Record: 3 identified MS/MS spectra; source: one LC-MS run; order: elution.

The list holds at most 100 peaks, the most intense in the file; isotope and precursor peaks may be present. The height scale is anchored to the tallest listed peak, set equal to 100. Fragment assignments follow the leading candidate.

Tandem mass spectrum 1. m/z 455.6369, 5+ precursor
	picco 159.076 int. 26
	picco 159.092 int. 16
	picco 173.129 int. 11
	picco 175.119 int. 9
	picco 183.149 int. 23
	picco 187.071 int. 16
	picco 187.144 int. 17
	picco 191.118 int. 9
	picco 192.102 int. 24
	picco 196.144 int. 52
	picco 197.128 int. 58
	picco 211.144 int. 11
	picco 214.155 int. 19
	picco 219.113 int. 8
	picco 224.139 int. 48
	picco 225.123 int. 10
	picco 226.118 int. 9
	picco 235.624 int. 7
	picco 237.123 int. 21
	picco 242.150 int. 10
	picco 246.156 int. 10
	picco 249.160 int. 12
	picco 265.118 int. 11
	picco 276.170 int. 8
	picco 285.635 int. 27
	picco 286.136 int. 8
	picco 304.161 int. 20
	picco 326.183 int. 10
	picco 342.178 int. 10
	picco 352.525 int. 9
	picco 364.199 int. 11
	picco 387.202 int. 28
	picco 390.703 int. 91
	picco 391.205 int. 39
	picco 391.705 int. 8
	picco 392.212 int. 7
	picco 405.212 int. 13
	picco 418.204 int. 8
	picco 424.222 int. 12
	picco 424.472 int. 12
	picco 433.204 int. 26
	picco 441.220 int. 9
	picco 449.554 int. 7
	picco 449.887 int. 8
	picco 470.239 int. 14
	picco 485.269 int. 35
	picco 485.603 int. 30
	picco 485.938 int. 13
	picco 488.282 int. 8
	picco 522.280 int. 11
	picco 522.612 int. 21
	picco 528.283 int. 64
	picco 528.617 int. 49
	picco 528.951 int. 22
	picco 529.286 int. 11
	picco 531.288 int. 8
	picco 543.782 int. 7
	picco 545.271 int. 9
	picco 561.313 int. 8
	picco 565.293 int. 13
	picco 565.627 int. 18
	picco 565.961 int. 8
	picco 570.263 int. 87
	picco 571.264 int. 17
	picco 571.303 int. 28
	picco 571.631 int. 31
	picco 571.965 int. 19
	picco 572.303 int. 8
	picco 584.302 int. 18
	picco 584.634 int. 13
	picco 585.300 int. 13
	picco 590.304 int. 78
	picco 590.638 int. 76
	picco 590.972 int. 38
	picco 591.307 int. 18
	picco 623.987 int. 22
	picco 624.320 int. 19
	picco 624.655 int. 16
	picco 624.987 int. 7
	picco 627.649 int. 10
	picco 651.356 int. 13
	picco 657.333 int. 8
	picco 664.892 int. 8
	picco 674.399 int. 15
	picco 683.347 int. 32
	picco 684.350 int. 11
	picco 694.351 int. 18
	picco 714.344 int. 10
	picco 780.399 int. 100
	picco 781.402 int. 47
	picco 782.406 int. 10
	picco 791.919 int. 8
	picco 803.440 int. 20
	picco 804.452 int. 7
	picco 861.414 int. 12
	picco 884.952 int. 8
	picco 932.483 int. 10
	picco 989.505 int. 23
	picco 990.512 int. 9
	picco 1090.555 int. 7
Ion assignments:
304.161  y2 +RE
433.204  y3 +E
570.263  y4 +H
285.635  y4 2+
683.347  y5 +L
342.178  y5 2+
780.399  y6 +P
390.703  y6 2+
528.283  y8 2+ +FK
352.525  y8 3+
485.269  y11 3+ +LRE
791.919  y12 2+ +E
884.952  y14 2+ +GE
590.304  y14 3+
623.987  y15 3+ +T
242.150  b2 +QL
405.212  b3 +Y
1090.555  b9
224.139  b2-H2O
225.123  b2-NH3
387.202  b3-H2O
545.271  b5-H2O
214.155  a2
159.076  int(TG)
183.149  int(PL-CO)
187.071  int(GE)
211.144  int(PL)
237.123  int(YT-CO)
265.118  int(YT)
276.170  int(FK)
561.313  int(REFK)
286.136  y4 2+ M+1
391.205  y6 2+ M+1
391.705  y6 2+ M+2
485.603  y11 3+ M+1
485.938  y11 3+ M+2
571.264  y4 M+1
590.638  y14 3+ M+1
590.972  y14 3+ M+2
591.307  y14 3+ M+3
624.320  y15 3+ M+1
624.655  y15 3+ M+2
624.987  y15 3+ M+3
684.350  y5 M+1
781.402  y6 M+1
782.406  y6 M+2
Top hit: QLYTGEELREFKPLHERE
Probability correct: 0.99

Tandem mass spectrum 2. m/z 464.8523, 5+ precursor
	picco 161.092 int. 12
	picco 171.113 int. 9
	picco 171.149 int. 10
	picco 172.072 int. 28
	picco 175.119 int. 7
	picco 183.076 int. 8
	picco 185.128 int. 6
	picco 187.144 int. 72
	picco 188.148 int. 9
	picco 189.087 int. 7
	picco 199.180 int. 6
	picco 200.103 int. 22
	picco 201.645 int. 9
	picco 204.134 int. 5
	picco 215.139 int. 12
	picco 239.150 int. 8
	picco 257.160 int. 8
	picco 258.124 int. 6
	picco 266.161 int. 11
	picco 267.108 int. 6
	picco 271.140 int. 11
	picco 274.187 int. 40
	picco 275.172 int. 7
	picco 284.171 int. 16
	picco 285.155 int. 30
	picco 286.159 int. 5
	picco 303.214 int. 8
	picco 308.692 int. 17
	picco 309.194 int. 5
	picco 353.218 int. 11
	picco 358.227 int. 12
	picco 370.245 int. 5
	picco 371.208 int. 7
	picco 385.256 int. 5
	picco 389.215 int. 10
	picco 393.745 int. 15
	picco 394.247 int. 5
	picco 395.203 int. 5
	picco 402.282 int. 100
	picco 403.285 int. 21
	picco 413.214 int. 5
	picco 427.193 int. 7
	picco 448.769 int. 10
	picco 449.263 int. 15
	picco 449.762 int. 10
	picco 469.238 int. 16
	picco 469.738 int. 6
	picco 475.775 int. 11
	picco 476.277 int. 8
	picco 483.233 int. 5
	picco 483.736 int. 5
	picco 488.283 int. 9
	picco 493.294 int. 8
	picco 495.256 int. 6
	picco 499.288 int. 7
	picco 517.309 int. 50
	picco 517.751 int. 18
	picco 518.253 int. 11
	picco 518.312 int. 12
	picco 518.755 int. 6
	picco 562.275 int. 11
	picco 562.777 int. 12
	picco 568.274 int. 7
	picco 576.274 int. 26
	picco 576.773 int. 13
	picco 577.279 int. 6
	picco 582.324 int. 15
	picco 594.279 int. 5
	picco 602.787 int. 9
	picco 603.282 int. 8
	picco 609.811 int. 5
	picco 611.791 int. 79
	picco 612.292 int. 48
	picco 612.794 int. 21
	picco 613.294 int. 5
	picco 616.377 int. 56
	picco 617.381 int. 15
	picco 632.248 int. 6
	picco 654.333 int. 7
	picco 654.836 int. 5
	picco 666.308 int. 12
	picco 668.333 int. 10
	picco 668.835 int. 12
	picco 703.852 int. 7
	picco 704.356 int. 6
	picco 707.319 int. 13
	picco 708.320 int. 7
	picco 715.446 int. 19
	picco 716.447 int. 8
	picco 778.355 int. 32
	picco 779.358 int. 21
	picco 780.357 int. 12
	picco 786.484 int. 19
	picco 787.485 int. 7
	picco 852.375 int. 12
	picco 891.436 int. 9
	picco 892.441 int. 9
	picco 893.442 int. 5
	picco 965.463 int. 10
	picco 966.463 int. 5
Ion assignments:
303.214  y2 +RK
402.282  y3 +V
201.645  y3 2+
517.309  y4 +D
616.377  y5 +V
308.692  y5 2+
715.446  y6 +V
358.227  y6 2+
239.150  y6 3+
786.484  y7 +A
393.745  y7 2+
493.294  y9 2+ +AQ
189.087  b2 +ST
852.375  b7
965.463  b8 +I
483.233  b8 2+
576.274  b9 2+ +W
611.791  b10 2+ +A
668.333  b11 2+ +I
703.852  b12 2+ +A
385.256  y3-NH3
448.769  y8-H2O 2+
449.263  y8-NH3 2+
602.787  b10-H2O 2+
161.092  a2
171.113  int(AV)
185.128  int(AI)
200.103  int(AQ)
258.124  int(WA)
271.140  int(AQA)
371.208  int(IWA)
309.194  y5 2+ M+1
394.247  y7 2+ M+1
403.285  y3 M+1
449.762  y8-NH3 2+ M+1
483.736  b8 2+ M+1
518.312  y4 M+1
576.773  b9 2+ M+1
577.279  b9 2+ M+2
612.292  b10 2+ M+1
612.794  b10 2+ M+2
613.294  b10 2+ M+3
617.381  y5 M+1
668.835  b11 2+ M+1
704.356  b12 2+ M+1
716.447  y6 M+1
787.485  y7 M+1
966.463  b8 M+1
Top hit: STFNQHHIWAIAQAVVDVRK
Probability correct: 0.99
Probable co-eluting peptide: TLGNLIAMYEHK (3+, m/z 463.91): b2 215.139, y2 284.171, y3 413.214, b5 499.288, y5 707.319, y6 778.355, y7 891.436

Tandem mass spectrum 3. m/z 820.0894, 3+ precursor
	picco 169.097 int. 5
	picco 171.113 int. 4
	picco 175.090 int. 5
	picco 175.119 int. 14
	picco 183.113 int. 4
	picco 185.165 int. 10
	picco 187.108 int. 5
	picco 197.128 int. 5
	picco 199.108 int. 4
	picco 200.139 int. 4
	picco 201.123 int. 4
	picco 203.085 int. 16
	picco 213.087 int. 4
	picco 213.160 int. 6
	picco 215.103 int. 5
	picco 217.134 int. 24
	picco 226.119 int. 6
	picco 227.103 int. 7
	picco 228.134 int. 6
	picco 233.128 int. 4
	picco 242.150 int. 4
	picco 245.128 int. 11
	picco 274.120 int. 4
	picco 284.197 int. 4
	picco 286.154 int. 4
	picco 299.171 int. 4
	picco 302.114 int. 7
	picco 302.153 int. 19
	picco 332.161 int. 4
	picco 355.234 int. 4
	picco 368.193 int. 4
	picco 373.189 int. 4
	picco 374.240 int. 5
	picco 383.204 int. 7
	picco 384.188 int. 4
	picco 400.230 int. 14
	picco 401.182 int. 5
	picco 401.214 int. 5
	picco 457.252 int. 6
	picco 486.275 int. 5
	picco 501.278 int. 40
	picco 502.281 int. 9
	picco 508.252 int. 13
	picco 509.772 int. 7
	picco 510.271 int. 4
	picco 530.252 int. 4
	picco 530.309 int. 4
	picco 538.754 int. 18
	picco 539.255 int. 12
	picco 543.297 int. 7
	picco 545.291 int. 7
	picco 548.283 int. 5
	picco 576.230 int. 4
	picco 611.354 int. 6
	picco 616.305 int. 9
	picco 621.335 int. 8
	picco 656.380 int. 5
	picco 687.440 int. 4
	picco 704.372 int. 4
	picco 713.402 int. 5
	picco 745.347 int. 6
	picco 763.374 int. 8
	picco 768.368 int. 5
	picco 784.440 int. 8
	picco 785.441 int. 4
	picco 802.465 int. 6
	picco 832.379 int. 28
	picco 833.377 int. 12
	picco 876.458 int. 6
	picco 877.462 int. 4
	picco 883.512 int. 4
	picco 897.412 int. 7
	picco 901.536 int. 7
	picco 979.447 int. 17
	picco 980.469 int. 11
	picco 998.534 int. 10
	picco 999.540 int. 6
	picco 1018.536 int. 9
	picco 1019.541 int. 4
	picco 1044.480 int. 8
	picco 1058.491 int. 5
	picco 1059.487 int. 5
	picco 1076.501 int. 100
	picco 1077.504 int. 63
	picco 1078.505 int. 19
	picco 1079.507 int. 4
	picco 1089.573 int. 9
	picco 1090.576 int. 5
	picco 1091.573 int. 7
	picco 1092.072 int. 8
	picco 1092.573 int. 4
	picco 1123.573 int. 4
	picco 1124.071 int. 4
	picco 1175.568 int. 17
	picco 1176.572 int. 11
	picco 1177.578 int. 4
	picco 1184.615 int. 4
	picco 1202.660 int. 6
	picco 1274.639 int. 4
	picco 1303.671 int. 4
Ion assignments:
175.119  y1 +R
400.230  y3 +PQ
501.278  y4 +T
616.305  y5 +D
745.347  y6 +E
832.379  y7 +S
979.447  y8 +F
1076.501  y9 +P
538.754  y9 2+
1175.568  y10 +V
1274.639  y11 +V
203.085  b2 +MA
302.153  b3 +V
486.275  b5 +LA
543.297  b6 +G
656.380  b7 +L
713.402  b8 +G
784.440  b9 +A
883.512  b10 +V
998.534  b11 +D
1184.615  b12 +W
286.154  y2-NH3
383.204  y3-NH3
1058.491  y9-H2O
175.090  a2
171.113  int(AV)
185.165  int(VL-CO)
187.108  int(VD-CO)
197.128  int(VP)
199.108  int(TP)
213.160  int(VL)
215.103  int(VD)
217.134  int(PF-CO)
226.119  int(PQ)
228.134  int(GLG)
242.150  int(LAG)
245.128  int(PF)
274.120  int(DW-CO)
284.197  int(AVL)
299.171  int(AGLG)
302.114  int(DW)
332.161  int(PFS)
355.234  int(AVLA)
401.182  int(VDW)
576.230  int(PFSED)
502.281  y4 M+1
539.255  y9 2+ M+1
785.441  b9 M+1
833.377  y7 M+1
999.540  b11 M+1
1059.487  y9-H2O M+1
1077.504  y9 M+1
1078.505  y9 M+2
1079.507  y9 M+3
1176.572  y10 M+1
1177.578  y10 M+2
Top hit: MAVLAGLGAVDWVVPFSEDTPQR
Probability correct: 0.99

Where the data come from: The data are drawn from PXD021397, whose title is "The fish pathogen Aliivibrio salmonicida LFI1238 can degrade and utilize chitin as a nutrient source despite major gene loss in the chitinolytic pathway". Species sampled: Aliivibrio salmonicida LFI1238. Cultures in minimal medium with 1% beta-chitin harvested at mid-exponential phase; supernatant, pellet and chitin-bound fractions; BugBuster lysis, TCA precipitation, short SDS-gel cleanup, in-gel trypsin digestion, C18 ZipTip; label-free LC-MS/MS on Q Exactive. Sample conditions: strain: LFI1238; medium: minimal medium with 1% beta-chitin as sole carbon source; time: mid-exponential phase. Enzyme used for proteolysis: trypsin. Which instrument and fragmentation? Q Exactive and HCD.